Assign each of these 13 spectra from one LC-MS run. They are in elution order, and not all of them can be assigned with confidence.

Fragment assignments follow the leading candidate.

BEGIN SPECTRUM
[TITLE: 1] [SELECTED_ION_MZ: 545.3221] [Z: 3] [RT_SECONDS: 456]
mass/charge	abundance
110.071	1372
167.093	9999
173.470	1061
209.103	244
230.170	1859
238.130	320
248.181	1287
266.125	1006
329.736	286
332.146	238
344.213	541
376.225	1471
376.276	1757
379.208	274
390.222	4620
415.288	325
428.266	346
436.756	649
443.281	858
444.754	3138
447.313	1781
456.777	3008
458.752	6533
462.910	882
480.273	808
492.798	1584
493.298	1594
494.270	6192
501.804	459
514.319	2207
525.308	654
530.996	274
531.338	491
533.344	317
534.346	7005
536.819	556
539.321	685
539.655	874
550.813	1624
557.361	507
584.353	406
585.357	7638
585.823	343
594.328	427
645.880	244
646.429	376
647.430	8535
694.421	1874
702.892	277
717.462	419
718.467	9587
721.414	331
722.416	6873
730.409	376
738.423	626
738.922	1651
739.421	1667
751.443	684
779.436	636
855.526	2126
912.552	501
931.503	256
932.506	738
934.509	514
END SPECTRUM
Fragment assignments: {"y1 +K(+229.16)": 376.28, "y2 +A": 447.31, "y3 +S": 534.35, "y4 +I": 647.43, "y5 +A": 718.47, "y6 +H": 855.53, "y6^2": 428.27, "y7^2 +H(+57.02)": 525.31, "y10^2 +VAA": 645.88, "b1 +(+229.16)-N": 344.21, "b2 +V": 443.28, "b3 +A": 514.32, "b4 +A": 585.36, "b5 +H(+57.02)": 779.44, "b5^2": 390.22, "b6^2 +H": 458.75, "b7^2 +A": 494.27, "b8^2 +I": 550.81, "b9^2 +S": 594.33, "a2": 415.29, "a4": 557.36, "a5": 751.44, "prec-H2O^3": 539.32, "int(HA)": 209.10, "int(AH(+57.02)-CO)": 238.13, "int(AH(+57.02))": 266.13, "int(H(+57.02)H)": 332.15, "Imm-H": 110.07, "cleaved tag": 230.17, "prec-H2O^3 M+1": 539.66}
Peptide call: (+229.16)-NVAAH(+57.02)HAISAK(+229.16)
Posterior probability: 65%
Alternatives: (+229.16)-NVAAHH(+57.02)AISAK(+229.16), probability 10%

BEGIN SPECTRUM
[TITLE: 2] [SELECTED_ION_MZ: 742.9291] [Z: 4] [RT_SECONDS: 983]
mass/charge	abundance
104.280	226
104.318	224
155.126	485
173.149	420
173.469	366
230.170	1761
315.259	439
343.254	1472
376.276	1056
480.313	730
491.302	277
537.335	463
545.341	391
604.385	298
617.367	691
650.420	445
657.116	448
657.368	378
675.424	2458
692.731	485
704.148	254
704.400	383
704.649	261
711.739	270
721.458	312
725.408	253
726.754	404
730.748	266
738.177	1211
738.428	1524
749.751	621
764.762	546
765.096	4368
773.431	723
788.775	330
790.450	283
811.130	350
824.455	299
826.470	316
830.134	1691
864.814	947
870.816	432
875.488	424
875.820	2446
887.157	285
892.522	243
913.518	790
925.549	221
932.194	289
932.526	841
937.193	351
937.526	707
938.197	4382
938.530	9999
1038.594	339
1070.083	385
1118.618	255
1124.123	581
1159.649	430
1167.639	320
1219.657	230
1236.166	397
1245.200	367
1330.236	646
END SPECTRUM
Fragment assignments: {"y1 +K(+229.16)": 376.28, "y2 +D": 491.30, "y3 +L": 604.39, "y4 +A": 675.42, "y5 +D": 790.45, "y8^3 +K(+229.16)K(+229.16)E": 545.34, "y10^2 +SE": 925.55, "y10^3": 617.37, "y12^2 +PE": 1038.59, "y12^3": 692.73, "y13^3 +G": 711.74, "y14^3 +G": 730.75, "y15^2 +G": 1124.12, "y15^3": 749.75, "y16^2 +A": 1159.65, "y16^3": 773.43, "y17^3 +L": 811.13, "y18^3 +G": 830.13, "y19^3 +H": 875.82, "y19^4": 657.12, "b1 +(+229.16)-L": 343.25, "b2 +H": 480.31, "b3 +G": 537.34, "b4 +L": 650.42, "b5 +A": 721.46, "b8 +GGG": 892.52, "b10 +PE": 1118.62, "b15^3": 726.75, "b16^3 +D": 765.10, "b17^3 +A": 788.78, "b18^3 +L": 826.47, "b19^3 +D": 864.81, "a1": 315.26, "prec-H2O^4": 738.18, "prec-NH3^4": 738.43, "cleaved tag": 230.17, "y19^4 M+1": 657.37}
Peptide call: (+229.16)-LHGLAGGGPESEK(+229.16)K(+229.16)EDALDK(+229.16) as its M+1 isotope
Posterior probability: 99%

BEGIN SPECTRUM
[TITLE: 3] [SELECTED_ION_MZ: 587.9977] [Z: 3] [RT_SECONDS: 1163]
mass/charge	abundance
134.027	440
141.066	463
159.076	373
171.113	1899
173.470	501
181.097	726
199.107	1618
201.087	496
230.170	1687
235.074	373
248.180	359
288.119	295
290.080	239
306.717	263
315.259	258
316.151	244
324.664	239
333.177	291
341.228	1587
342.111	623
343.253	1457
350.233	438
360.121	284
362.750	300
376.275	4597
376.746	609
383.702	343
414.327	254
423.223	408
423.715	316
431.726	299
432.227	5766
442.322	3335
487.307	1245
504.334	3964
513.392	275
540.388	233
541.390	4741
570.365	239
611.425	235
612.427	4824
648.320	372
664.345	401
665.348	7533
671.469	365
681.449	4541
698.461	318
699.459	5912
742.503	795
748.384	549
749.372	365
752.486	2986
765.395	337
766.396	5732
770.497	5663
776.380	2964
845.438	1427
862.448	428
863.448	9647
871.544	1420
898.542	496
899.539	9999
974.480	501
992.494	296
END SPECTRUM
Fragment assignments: {"y1 +K(+229.16)": 376.28, "y3 +C(+57.02)Q(+0.98)": 665.35, "y3^2": 333.18, "y4 +T": 766.40, "y4^2": 383.70, "y5 +P": 863.45, "y5^2": 432.23, "y6 +E": 992.49, "b1 +(+229.16)-L": 343.25, "b2 +V": 442.32, "b3 +V": 541.39, "b4 +A": 612.43, "b5 +S": 699.46, "b6 +A": 770.50, "b7 +E": 899.54, "y2-H2O": 487.31, "y3-NH3": 648.32, "y3-NH3^2": 324.66, "y4-H2O": 748.38, "y4-NH3": 749.37, "y5-H2O": 845.44, "y5-H2O^2": 423.22, "y5-NH3^2": 423.72, "y6-H2O": 974.48, "b5-H2O": 681.45, "b6-H2O": 752.49, "a1": 315.26, "a2": 414.33, "a3": 513.39, "a5": 671.47, "a6": 742.50, "a7": 871.54, "int(AS-H2O)": 141.07, "int(AS)": 159.08, "int(VA)": 171.11, "int(PT-H2O)": 181.10, "int(PT)": 199.11, "int(AE)": 201.09, "int(SAE)": 288.12, "int(C(+57.02)Q(+0.98))": 290.08, "cleaved tag": 230.17}
Peptide call: (+229.16)-LVVASAEPTC(+57.02)Q(+0.98)K(+229.16)
Posterior probability: 99%

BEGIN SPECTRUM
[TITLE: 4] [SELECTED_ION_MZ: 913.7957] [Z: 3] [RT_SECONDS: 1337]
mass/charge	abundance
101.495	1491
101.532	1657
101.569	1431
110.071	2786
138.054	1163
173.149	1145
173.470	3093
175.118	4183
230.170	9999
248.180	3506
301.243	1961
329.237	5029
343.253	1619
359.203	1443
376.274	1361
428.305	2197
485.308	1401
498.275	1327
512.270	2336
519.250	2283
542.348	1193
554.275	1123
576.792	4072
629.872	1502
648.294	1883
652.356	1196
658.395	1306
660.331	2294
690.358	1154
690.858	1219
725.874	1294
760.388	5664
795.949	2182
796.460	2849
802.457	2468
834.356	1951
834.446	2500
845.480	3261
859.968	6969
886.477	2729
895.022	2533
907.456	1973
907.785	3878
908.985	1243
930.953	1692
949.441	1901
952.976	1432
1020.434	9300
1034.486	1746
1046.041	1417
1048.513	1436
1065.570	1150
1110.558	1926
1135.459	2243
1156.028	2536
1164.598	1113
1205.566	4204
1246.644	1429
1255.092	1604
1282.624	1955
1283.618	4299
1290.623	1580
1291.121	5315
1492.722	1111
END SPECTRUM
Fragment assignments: {"y1 +R": 175.12, "y4 +SQE": 519.25, "y5 +E": 648.29, "y7 +GE": 834.36, "y8 +W": 1020.43, "y9 +D": 1135.46, "y10 +K(+229.16)": 1492.72, "y17^2": 1156.03, "y18^2 +V": 1205.57, "b1 +(+229.16)-V": 329.24, "b2 +V": 428.31, "b3 +N": 542.35, "b6 +C(+57.02)SC(+57.02)": 949.44, "b7 +V": 1048.51, "b9 +VV": 1246.64, "b10^2 +K(+229.16)": 802.46, "b11^2 +D": 859.97, "b14^2 +WGE": 1046.04, "b15^2 +E": 1110.56, "b18^2 +SQE": 1282.62, "a1": 301.24, "prec-H2O^3": 907.46, "prec-NH3^3": 907.79, "cleaved tag": 230.17}
Peptide call: (+229.16)-VVNC(+57.02)SC(+57.02)VVVK(+229.16)DWGEESQER as its M+1 isotope
Posterior probability: 99%

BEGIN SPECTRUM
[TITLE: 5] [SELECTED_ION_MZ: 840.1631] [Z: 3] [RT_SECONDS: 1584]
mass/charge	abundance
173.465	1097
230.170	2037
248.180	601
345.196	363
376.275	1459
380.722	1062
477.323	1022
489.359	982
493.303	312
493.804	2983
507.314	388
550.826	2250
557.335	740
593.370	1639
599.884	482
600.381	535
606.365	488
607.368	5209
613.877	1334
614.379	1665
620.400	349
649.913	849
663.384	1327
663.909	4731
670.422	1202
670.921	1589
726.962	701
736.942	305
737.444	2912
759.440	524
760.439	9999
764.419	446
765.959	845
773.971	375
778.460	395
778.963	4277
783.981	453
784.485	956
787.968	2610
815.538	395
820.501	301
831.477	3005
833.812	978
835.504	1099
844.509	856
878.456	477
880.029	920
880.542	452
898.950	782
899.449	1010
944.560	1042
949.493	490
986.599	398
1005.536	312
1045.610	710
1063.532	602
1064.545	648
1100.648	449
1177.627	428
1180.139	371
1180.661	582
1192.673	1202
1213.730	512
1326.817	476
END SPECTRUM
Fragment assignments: {"y1 +K(+229.16)": 376.28, "y2 +T": 477.32, "y3 +E": 606.37, "y4 +G": 663.38, "y5 +P": 760.44, "y5^2": 380.72, "y6 +A": 831.48, "y7 +L": 944.56, "y8 +T": 1045.61, "y9 +F": 1192.67, "b5": 986.60, "b5^2": 493.80, "b6 +N": 1100.65, "b6^2": 550.83, "b7 +L": 1213.73, "b7^2": 607.37, "b8 +I": 1326.82, "b8^2": 663.91, "b9^2 +F": 737.44, "b10^2 +T": 787.97, "b11^2 +L": 844.51, "b12^2 +A": 880.03, "b10-H2O^2": 778.96, "b11-H2O^2": 835.50, "cleaved tag": 230.17}
Peptide call: (+229.16)-VK(+229.16)GQN(+0.98)NLIFTLAPGETK(+229.16)
Posterior probability: 80%
Alternatives: (+229.16)-VK(+229.16)GQ(+0.98)NNLIFTLAPGETK(+229.16), probability 15%

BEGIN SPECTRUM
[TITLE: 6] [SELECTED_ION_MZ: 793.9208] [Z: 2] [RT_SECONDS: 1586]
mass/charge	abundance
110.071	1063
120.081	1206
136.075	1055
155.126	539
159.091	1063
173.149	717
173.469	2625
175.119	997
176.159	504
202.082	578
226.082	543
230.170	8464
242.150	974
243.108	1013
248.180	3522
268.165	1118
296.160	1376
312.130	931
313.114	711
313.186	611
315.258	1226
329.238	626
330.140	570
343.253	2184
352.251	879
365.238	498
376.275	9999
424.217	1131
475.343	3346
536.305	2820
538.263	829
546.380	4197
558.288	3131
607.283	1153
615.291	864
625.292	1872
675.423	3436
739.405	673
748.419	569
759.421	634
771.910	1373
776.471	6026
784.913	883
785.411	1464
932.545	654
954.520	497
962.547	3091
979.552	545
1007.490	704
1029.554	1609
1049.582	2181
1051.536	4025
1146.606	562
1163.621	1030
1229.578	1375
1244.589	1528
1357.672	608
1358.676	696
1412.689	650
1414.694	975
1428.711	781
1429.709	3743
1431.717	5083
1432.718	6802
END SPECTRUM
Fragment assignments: none
Peptide call: unknown

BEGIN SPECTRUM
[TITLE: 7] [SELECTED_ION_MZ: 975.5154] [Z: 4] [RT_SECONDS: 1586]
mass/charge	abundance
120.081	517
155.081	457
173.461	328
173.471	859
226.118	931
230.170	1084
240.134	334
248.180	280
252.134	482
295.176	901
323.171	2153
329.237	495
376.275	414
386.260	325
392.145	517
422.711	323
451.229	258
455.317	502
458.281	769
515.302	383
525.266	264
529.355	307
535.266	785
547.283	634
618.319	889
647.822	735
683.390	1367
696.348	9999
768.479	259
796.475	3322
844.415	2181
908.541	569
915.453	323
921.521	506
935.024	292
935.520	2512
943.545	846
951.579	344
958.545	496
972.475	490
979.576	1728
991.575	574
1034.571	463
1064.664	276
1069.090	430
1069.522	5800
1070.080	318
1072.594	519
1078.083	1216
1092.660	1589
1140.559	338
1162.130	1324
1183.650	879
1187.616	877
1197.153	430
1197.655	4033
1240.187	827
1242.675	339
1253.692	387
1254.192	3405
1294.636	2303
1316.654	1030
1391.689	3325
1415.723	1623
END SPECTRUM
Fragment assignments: {"y5": 547.28, "y6 +A": 618.32, "y8 +PE": 844.42, "y8^2": 422.71, "y9 +A": 915.45, "y10 +G": 972.48, "y11 +P": 1069.52, "y11^2": 535.27, "y12 +A": 1140.56, "y14 +PG": 1294.64, "y14^2": 647.82, "y15 +P": 1391.69, "y15^2": 696.35, "b1 +(+229.16)-V": 329.24, "b2 +E": 458.28, "b3 +G": 515.30, "b5 +PA": 683.39, "b6 +I": 796.48, "b7 +F": 943.55, "b8 +E": 1072.59, "b9 +D": 1187.62, "b10 +E": 1316.65, "b11 +V": 1415.72, "b13^2 +PK(+229.16)": 935.52, "b15^2 +PT": 1034.57, "b16^2 +S": 1078.08, "b18^2 +PA": 1162.13, "b19^2 +A": 1197.66, "b20^2 +L": 1254.19, "b16-H2O^2": 1069.09, "a6": 768.48, "int(GP)": 155.08, "int(GPA)": 226.12, "int(PAA)": 240.13, "int(PPG)": 252.13, "int(PPGA)": 323.17, "int(FED)": 392.15, "int(PGAPGA)": 451.23, "int(PK(+229.16))": 455.32, "int(PTSPAA)": 525.27, "Imm-F": 120.08, "cleaved tag": 230.17}
Peptide call: (+229.16)-VEGPAIFEDEVPK(+229.16)PTSPAALPPGAPGAPEAPSTSR as its M+1 isotope
Posterior probability: 99%

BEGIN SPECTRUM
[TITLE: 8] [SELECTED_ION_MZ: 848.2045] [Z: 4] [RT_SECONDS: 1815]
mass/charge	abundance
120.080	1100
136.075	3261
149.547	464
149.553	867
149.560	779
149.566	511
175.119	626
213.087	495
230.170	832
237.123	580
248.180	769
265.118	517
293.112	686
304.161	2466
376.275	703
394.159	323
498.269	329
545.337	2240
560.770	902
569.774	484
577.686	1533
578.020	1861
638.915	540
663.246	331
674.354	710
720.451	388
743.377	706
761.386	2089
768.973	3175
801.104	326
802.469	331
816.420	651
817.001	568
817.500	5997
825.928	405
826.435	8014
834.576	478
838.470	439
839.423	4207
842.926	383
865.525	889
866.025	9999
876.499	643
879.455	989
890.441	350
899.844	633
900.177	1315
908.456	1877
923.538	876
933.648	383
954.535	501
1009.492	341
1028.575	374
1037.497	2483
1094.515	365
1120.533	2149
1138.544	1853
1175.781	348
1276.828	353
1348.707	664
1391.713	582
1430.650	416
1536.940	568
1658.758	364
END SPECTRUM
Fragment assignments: {"y1 +K(+229.16)": 376.28, "y3 +TK(+229.16)": 834.58, "y4 +V": 933.65, "y6 +LE": 1175.78, "y7 +T": 1276.83, "y7^2": 638.92, "y8^2 +Y": 720.45, "y9 +P": 1536.94, "y9^2": 768.97, "y10^2 +P": 817.50, "y10^3": 545.34, "y11^2 +P": 866.03, "y11^3": 577.69, "y12^2 +D": 923.54, "b4": 674.35, "b5 +S": 761.39, "b6 +F": 908.46, "b7 +E": 1037.50, "b8 +T": 1138.54, "b10 +YE": 1430.65, "b12 +LD": 1658.76, "b5-H2O": 743.38, "b6-H2O": 890.44, "b8-H2O": 1120.53, "int(DP)": 213.09, "int(TY-CO)": 237.12, "int(TY)": 265.12, "int(YE)": 293.11, "int(ETY)": 394.16, "Imm-F": 120.08, "Imm-Y": 136.08, "cleaved tag": 230.17, "y11^3 M+1": 578.02}
Peptide call: (+229.16)-LSDESFETYELDPPPYTLEVTK(+229.16)K(+229.16) as its M+1 isotope
Posterior probability: 99%

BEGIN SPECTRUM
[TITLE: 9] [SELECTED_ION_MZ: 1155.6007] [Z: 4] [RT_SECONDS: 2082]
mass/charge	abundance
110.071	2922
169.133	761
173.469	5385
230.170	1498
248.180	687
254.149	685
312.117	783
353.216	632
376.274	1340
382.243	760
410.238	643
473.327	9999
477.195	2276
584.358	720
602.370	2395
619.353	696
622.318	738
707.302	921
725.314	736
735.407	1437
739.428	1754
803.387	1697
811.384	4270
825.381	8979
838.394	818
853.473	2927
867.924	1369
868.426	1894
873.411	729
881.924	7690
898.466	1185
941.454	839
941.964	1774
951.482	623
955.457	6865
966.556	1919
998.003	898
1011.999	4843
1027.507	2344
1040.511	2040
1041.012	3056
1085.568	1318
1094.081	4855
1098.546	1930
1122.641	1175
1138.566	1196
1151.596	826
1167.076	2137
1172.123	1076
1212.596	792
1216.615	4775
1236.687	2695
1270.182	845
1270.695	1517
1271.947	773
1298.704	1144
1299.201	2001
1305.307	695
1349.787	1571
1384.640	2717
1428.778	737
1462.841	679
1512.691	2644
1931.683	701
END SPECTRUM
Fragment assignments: {"y1 +K(+229.16)": 376.27, "y2 +P": 473.33, "y3 +E": 602.37, "y4 +H": 739.43, "y5 +N": 853.47, "y6 +I": 966.56, "y8 +GV": 1122.64, "y9 +N": 1236.69, "y10 +I": 1349.79, "y11 +L": 1462.84, "y17^2": 1094.08, "y19^2 +GV": 1172.12, "y21^2 +PV": 1270.18, "y22^2 +G": 1298.70, "y24^2 +FI": 1428.78, "b3 +(+229.16)-FMN": 622.32, "b4 +L": 735.41, "b5 +Y": 898.47, "b6 +E": 1027.51, "b7 +A": 1098.55, "b9 +GG": 1212.60, "b11 +GD": 1384.64, "b12 +Q": 1512.69, "b13^2 +H": 825.38, "b14^2 +L": 881.92, "b15^2 +F": 955.46, "b16^2 +I": 1012.00, "b17^2 +G": 1040.51, "b19^2 +PV": 1138.57, "b20^2 +G": 1167.08, "b21^2 +V": 1216.62, "y3-H2O": 584.36, "y17-NH3^2": 1085.57, "b14-NH3^2": 873.41, "int(GPV)": 254.15, "int(PVGV)": 353.22, "int(PTYD)": 477.20, "int(PTYDFT)": 725.31, "Imm-H": 110.07, "cleaved tag": 230.17, "b17^2 M+1": 1041.01, "y22^2 M+1": 1299.20}
Peptide call: (+229.16)-FMNLYEAGGGDQHLFIGPVGVPTYDFTLINGVINHEPK(+229.16) as its M+1 isotope
Posterior probability: 99%

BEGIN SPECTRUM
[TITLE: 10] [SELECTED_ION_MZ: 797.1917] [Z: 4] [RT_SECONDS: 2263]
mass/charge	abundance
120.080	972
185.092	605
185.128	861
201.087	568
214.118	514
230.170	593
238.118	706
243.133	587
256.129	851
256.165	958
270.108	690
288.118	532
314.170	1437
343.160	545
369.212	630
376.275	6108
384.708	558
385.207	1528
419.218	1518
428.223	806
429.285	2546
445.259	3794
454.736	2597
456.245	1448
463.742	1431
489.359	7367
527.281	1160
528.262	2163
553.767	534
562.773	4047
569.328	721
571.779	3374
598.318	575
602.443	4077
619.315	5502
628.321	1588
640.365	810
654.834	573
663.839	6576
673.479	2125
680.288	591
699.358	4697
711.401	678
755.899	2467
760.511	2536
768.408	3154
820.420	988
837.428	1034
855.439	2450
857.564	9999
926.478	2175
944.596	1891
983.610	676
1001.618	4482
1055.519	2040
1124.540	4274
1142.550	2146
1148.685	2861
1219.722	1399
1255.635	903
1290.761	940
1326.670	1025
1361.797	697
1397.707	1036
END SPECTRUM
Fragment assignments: {"y1 +K(+229.16)": 376.28, "y2 +L": 489.36, "y3 +L": 602.44, "y4 +A": 673.48, "y5 +S": 760.51, "y6 +P": 857.56, "y6^2": 429.29, "y7 +S": 944.60, "y8 +G": 1001.62, "y9 +F": 1148.69, "y10 +A": 1219.72, "y11 +A": 1290.76, "y12 +A": 1361.80, "b2 +(+229.16)-TN": 445.26, "b5 +PPE": 768.41, "b6 +S": 855.44, "b7 +A": 926.48, "b8 +E": 1055.52, "b9 +S": 1142.55, "b10 +L": 1255.64, "b11 +A": 1326.67, "b12 +A": 1397.71, "y8-H2O": 983.61, "b6-H2O": 837.43, "b9-H2O": 1124.54, "int(SP)": 185.09, "int(LA)": 185.13, "int(AE)": 201.09, "int(AAA)": 214.12, "int(PSA-H2O)": 238.12, "int(IE)": 243.13, "int(PSA)": 256.13, "int(LAA)": 256.17, "int(ESA-H2O)": 270.11, "int(ESA)": 288.12, "int(AIE)": 314.17, "int(SPSA)": 343.16, "int(PSAL)": 369.21, "int(AAIE)": 385.21, "Imm-F": 120.08, "cleaved tag": 230.17}
Peptide call: (+229.16)-TNPPESAESLAAIEAIAAAFGSPSALLK(+229.16) as its M+1 isotope
Posterior probability: 99%

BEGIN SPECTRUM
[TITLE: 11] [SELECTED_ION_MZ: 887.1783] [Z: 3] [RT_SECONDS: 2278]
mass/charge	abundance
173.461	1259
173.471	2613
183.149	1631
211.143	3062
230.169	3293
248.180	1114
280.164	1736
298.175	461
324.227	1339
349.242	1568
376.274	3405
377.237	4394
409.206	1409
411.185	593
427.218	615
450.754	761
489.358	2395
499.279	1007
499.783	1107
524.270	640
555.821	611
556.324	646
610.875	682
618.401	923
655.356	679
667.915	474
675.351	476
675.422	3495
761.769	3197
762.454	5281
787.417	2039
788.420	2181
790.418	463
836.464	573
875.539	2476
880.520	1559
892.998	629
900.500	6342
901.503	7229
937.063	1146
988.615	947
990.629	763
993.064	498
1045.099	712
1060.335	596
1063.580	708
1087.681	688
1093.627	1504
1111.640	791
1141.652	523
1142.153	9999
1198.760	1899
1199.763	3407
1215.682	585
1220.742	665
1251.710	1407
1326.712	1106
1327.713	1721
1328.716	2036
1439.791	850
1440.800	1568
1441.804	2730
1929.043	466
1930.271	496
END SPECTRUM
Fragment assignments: none
Peptide call: none found

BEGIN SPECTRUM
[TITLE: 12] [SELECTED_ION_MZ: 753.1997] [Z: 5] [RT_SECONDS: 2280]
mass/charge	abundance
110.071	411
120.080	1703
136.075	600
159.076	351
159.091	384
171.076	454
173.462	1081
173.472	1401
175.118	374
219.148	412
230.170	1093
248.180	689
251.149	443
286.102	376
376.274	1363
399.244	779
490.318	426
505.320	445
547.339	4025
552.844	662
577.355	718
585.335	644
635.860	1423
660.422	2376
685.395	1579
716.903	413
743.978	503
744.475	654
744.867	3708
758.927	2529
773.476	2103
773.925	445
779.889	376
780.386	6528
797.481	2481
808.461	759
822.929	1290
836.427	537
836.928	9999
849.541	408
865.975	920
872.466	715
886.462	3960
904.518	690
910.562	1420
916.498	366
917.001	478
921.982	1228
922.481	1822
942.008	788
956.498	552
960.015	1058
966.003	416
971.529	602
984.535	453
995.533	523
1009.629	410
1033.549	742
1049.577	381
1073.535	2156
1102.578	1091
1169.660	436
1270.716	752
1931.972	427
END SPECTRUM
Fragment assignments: {"y1 +K(+229.16)": 376.27, "y2 +N": 490.32, "y3 +G": 547.34, "y4 +I": 660.42, "y5 +H": 797.48, "y5^2": 399.24, "y6 +L": 910.56, "y7 +V": 1009.63, "y7^2": 505.32, "y8 +C(+57.02)": 1169.66, "y8^2": 585.34, "y9 +T": 1270.72, "y9^2": 635.86, "y10^2 +V": 685.40, "y11^2 +F": 758.93, "y12^2 +V": 808.46, "y13^2 +D": 865.98, "y14^2 +T": 916.50, "y15^2 +S": 960.02, "y16^2 +A": 995.53, "b7": 971.53, "b11^2": 744.87, "b12^2 +A": 780.39, "b13^2 +L": 836.93, "b14^2 +V": 886.46, "b15^2 +A": 921.98, "b18^2 +STD": 1073.54, "b16-H2O^2": 956.50, "int(AS)": 159.08, "int(LH)": 251.15, "Imm-H": 110.07, "Imm-F": 120.08, "cleaved tag": 230.17, "y14^2 M+1": 917.00, "b15^2 M+1": 922.48}
Peptide call: (+229.16)-IQSQAVDRDMDALVASTDVFVTC(+57.02)VLHIGNK(+229.16) as its M+1 isotope
Posterior probability: 98%

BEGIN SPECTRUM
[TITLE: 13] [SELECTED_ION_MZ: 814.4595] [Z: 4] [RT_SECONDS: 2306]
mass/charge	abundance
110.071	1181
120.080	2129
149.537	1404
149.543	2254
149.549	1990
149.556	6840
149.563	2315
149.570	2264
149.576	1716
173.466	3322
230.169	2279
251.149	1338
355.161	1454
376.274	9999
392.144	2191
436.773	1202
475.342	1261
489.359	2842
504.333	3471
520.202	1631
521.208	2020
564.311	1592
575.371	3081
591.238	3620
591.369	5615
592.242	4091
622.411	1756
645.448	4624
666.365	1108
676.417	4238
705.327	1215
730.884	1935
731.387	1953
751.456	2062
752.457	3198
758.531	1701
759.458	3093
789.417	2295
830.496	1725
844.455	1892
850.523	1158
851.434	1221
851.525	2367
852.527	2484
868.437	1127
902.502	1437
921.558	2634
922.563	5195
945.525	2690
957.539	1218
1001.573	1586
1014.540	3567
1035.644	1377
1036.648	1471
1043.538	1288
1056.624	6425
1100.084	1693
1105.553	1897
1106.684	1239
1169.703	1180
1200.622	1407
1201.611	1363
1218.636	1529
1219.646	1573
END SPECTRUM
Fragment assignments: {"y1 +K(+229.16)": 376.27, "y2 +I": 489.36, "y4 +GV": 645.45, "y5 +L": 758.53, "b5": 844.46, "b6 +I": 957.54, "b8 +QD": 1200.62, "cleaved tag": 230.17}
Peptide call: (+229.16)-LNLC(+57.02)NIQDLQNVEANTIVDVLGVIK(+229.16) as its M+1 isotope
Posterior probability: 75%
Alternatives: (+229.16)-LNLC(+57.02)NIQDLQN(+0.98)VEANTIVDVLGVIK(+229.16), probability 5%; (+229.16)-LNLC(+57.02)NIQDLQNVEAN(+0.98)TIVDVLGVIK(+229.16), probability 5%

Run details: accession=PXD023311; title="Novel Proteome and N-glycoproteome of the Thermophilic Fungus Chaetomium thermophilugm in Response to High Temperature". The analysed material came from Thermochaetoides thermophila. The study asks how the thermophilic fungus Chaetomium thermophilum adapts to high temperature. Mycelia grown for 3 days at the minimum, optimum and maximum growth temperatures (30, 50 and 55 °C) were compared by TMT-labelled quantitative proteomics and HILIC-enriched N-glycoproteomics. Conditions of this sample: strain: CGMCC 3.17990; material: mycelium; medium: CCM medium; time: 3 days growth; temperature: 30, 50 and 55 °C mixed in one TMT set; fraction: 15. The enzyme used for digestion was trypsin. Instrument: Q Exactive Plus; fragmentation: HCD.